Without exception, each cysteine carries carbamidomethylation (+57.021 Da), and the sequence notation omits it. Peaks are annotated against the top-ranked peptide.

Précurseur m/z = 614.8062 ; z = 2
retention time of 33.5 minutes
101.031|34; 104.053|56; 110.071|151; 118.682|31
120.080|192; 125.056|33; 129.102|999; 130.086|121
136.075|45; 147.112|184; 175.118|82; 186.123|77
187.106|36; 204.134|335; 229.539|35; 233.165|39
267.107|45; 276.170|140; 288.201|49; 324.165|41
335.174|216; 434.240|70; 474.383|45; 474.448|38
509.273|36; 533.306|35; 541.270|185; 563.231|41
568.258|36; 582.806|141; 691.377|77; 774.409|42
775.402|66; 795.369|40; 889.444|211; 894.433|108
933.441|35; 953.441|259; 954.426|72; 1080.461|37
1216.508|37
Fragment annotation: {"104.053": "Imm-M", "120.080": "Imm-F", "129.102": "y1-H2O", "130.086": "y1-NH3", "147.112": "y1", "186.123": "y2-H2O", "187.106": "y2-NH3", "204.134": "y2", "276.170": "b2", "335.174": "y3", "434.240": "y4", "509.273": "y10-CH4SO²⁺", "533.306": "y5", "541.270": "y10²⁺", "582.806": "prec-CH4SO²⁺", "691.377": "y7", "774.409": "y8-CH4SO", "795.369": "b7", "889.444": "y9-CH4SO", "894.433": "b8", "953.441": "y9"}
First choice: FKDM[Oxidation]GTVVMGK
Confidence in the match: firm
Elemental formula: C53H89N13O16S2; Calculated monoisotopic mass: 1227.5992 Da; Explained intensity: 78%; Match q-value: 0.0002; Precursor neutral mass: 1227.598 Da; Order taken from the database: D3-M4, G5-T6

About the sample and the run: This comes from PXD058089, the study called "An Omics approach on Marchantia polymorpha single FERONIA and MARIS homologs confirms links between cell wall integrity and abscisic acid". The biological material was derived from Marchantia polymorpha. Sample conditions: run type: fraction series; material: thallus with rhizoids; pooled conditions: Tak-1, Tak-2, Mpfer-1, Mpmri-1; extract: strong cation exchange fractionation; fraction: SCX fraction 8. The peptides result from digestion with trypsin. Mass spectrometer: Q Exactive Plus. Fragmentation method: HCD.